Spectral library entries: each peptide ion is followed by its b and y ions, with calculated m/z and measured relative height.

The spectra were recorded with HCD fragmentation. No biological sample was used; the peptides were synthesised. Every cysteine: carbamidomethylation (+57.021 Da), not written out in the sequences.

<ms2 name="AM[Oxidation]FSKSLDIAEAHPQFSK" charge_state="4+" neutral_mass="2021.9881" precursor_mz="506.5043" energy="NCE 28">
<m_z>147.113 219.080 234.145 303.666 366.148 372.195 376.533 381.213 407.714 448.713 472.235 507.754 509.272 524.279 553.290 564.296 581.275 602.312 606.325 621.809 651.324 668.307 678.351 721.867 743.383 785.915 814.421 829.431 896.418 943.463 1014.500</m_z>
<i>11 20 6 10 3 3 2 7 14 6 13 52 2 12 15 26 2 100 58 30 21 6 16 20 10 8 10 7 13 7 7</i>
<assignment>"y1+" "b2+" "y2+" "y5++" "b3+" "y6++" "y10+++" "y3+" "y7++" "b8++" "y8++" "y9++" "y4+" "y14+++" "y15+++" "y10++" "b5+" "y16+++" "y5+" "y11++" "y17+++" "b6+" "y12++" "y13++" "y6+" "y14++" "y7+" "y15++" "b8+" "y8+" "y9+"</assignment>
</ms2>

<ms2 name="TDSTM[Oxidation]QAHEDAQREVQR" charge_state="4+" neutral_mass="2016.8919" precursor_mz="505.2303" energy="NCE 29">
<m_z>175.119 217.082 304.114 423.209 443.746 446.888 489.575 538.586 565.781 572.269 601.280 634.311 639.622 669.829 733.858 807.376</m_z>
<i>2 28 2 3 18 2 1 18 11 24 100 28 38 16 16 6</i>
<assignment>"y1+" "b2+" "b3+" "y10+++" "y7++" "y11+++" "y12+++" "y13+++" "y9++" "y14+++" "y15+++" "y10++" "y16+++" "y11++" "y12++" "y13++"</assignment>
</ms2>

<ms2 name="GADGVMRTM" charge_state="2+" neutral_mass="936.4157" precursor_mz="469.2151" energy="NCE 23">
<m_z>129.066 150.058 244.093 251.106 301.114 319.162 347.672 400.183 405.186 407.207 440.704 531.223 538.248 637.316 687.324 694.337 788.372 809.364</m_z>
<i>21 11 17 8 10 2 1 18 10 16 2 3 100 16 7 35 6 42</i>
<assignment>"b2+" "y1+" "b3+" "y2+" "b4+" "y5++" "y6++" "b5+" "y7++" "y3+" "y8++" "b6+" "y4+" "y5+" "b7+" "y6+" "b8+" "y7+"</assignment>
</ms2>

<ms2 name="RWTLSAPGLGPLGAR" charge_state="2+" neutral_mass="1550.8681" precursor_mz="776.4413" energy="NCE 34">
<m_z>175.119 246.156 303.178 343.188 419.251 513.314 520.288 557.319 568.814 570.336 644.352 653.867 715.389 740.441 812.441 837.494 869.463 908.531 982.547 995.563 1039.568 1108.647 1209.695 1249.705 1306.727 1377.764 1395.774</m_z>
<i>84 7 8 10 9 12 11 11 7 14 20 5 55 9 5 100 25 25 37 46 69 27 53 16 9 23 73</i>
<assignment>"y1+" "y2+" "y3+" "b2+" "y9++" "y5+" "b10++" "b4+" "b11++" "y6+" "b5+" "b13++" "b6+" "y8+" "b7+" "y9+" "b8+" "y10+" "b9+" "y11+" "b10+" "y12+" "y13+" "b12+" "b13+" "b14+" "y14+"</assignment>
</ms2>

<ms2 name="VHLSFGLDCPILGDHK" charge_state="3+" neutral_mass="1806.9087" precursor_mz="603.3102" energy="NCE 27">
<m_z>147.113 237.135 284.172 350.219 390.224 435.229 456.220 470.239 569.304 584.319 641.341 682.388 686.340 729.856 754.425 779.441 786.398 869.452 939.472 1029.482 1054.499</m_z>
<i>27 39 22 21 37 14 31 26 40 7 16 16 13 18 23 100 29 38 14 30 14</i>
<assignment>"y1+" "b2+" "y2+" "b3+" "y7++" "b8++" "y4+" "y8++" "y5+" "b5+" "b6+" "y6+" "y12++" "y13++" "b7+" "y7+" "y14++" "b8+" "y8+" "b9+" "y9+"</assignment>
</ms2>

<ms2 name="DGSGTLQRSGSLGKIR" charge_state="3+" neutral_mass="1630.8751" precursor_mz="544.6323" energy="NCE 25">
<m_z>173.056 175.119 237.163 260.088 288.203 293.705 317.109 337.221 365.732 408.204 416.298 418.157 473.319 523.747 551.328 586.404 607.870 658.394 673.436 686.905 730.421 758.931 817.489 1046.486</m_z>
<i>17 2 3 17 2 6 4 5 2 2 2 7 23 5 39 6 61 38 5 100 52 5 3 3</i>
<assignment>"b2+" "y1+" "y4++" "b3+" "y2+" "y5++" "b4+" "y6++" "y7++" "b8++" "y3+" "b5+" "y4+" "b11++" "y10++" "y5+" "y11++" "y12++" "y6+" "y13++" "y14++" "y15++" "y8+" "b11+"</assignment>
</ms2>